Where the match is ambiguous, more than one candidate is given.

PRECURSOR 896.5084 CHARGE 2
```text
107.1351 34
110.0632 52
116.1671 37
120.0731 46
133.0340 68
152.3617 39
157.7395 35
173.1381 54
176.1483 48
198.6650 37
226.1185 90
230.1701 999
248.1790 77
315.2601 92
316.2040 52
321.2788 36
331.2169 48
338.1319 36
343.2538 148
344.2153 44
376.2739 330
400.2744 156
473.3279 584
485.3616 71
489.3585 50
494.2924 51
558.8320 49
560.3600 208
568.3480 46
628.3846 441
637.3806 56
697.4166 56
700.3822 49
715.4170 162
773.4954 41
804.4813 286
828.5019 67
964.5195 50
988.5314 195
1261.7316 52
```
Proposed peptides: {"[+229.1629]-LGLDSLC[+57.0215]PFSPK[+229.1629]": 0.99}
Elemental formula: C76[13C]8H136N16[15N]2O22S
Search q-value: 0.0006
Source protein: Formimidoyltransferase-cyclodeaminase (FTCD, O95954)
Protein positions: 307-318
Taxon: Homo sapiens
Precursor neutral mass: 1791.002 Da
Assignments: 230.17 cleaved tag, 315.26 a1, 343.25 b1, 376.27 y1, 400.27 b2, 473.33 y2, 485.36 a3, 560.36 y3, 628.38 b4, 715.42 b5, 804.48 y5, 828.50 b6, 964.52 y6, 988.53 b7

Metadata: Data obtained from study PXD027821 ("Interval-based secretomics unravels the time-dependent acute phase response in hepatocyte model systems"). Sample from Homo sapiens. Experimental condition: material: secretome (cell culture supernatant). Digest: trypsin. Analysis was carried out on Q Exactive.